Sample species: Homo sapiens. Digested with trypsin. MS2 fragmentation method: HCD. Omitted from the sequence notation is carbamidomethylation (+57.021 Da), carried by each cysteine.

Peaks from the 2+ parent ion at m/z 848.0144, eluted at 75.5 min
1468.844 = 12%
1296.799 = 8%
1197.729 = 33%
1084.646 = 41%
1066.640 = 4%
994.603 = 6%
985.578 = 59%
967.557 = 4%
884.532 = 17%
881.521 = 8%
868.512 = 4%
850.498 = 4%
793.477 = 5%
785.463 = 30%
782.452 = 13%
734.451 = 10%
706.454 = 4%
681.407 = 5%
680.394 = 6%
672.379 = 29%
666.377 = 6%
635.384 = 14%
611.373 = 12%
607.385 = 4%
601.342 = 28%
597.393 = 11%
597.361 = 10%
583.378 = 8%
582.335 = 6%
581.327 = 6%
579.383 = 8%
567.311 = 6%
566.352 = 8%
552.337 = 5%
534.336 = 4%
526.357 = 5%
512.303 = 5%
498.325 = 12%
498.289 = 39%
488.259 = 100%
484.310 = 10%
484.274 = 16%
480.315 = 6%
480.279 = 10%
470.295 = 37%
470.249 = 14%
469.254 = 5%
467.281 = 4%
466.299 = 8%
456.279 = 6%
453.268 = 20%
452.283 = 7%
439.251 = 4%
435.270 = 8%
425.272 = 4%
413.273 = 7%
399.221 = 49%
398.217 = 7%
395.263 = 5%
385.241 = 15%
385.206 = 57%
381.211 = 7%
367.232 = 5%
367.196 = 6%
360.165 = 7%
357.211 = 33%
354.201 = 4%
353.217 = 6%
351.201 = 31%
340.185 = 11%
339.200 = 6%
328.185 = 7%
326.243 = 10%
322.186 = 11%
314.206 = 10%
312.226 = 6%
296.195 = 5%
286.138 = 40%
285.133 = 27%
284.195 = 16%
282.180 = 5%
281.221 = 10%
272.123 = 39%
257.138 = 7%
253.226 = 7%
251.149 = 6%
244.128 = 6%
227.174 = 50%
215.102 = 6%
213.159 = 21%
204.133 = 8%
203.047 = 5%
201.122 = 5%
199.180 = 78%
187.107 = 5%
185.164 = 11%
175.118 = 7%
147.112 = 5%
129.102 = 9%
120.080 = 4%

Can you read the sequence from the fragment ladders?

The 2+ precursor ion, m/z 848.0144, has neutral mass 1694.014 Da.

In the y series, reading runs from the C-terminus and begins at water plus a proton (19.018):
y1 147.112: +128.094 = K
y2 204.133: +57.021 = G
y3 351.201: +147.068 = F
y4 488.259: +137.058 = H
y5 601.342: +113.083 = L/I
y6 672.379: +71.037 = A
y7 785.463: +113.084 = L/I
y8 884.532: +99.069 = V
y9 985.578: +101.046 = T
y10 1084.646: +99.068 = V
y11 1197.729: +113.083 = L/I
y12 1296.799: +99.070 = V
y14 1468.844: +172.045 = a gap consistent with D + G
What is left from the last y ion to MH+: 226.18 = maybe L/I + L/I

b ladder from the N-terminus, baseline proton = 1.007:
b2 227.174: +226.167 = maybe L/I + L/I
b3 284.195: +57.021 = G
b4 399.221: +115.026 = maybe D
b5 498.289: +99.068 = V
b6 611.373: +113.084 = L/I

These steps get as far as [gap 226.167]G[gap 115.026]VLVTVLALHFGK, leaving the gaps open. L = Leu or Ile.

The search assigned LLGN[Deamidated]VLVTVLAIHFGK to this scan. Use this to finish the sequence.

LL accounts for the 226.167 gap (calc. 226.168).
N[Deamidated] accounts for the 115.026 gap (calc. 115.027).
The peptide's calculated mass is 1694.013 Da.

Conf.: 99%
Annotation:
ion	m/z
immonium F	120.08
y1-H2O	129.10
y1	147.11
internal VL-CO	185.16
y2-NH3	187.11
a2	199.18
internal VT	201.12
y2	204.13
internal VL	213.16
internal N[Deamidated]V	215.10
b2	227.17
internal IH	251.15
internal HF-CO	257.14
internal GN[Deamidated]V	272.12
b3	284.20
internal HF	285.13
internal LGN[Deamidated]	286.14
internal LVT-H2O	296.20
internal VLV	312.23
internal LVT	314.21
internal AIH	322.19
internal N[Deamidated]VL	328.19
y3	351.20
b4-H2O	381.21
internal LGN[Deamidated]V	385.21
internal TVLA	385.24
internal IHF	398.22
b4	399.22
internal VLVT	413.27
internal LAIH	435.27
internal AIHF	469.25
y4-H2O	470.25
a5	470.30
b5-H2O	480.28
y4	488.26
b5	498.29
a6	583.38
y5	601.34
b6	611.37
y6	672.38
y7	785.46
b8-H2O	793.48
y8	884.53
y9	985.58
y10-H2O	1066.64
y10	1084.65
y11	1197.73
y12	1296.80
y14	1468.84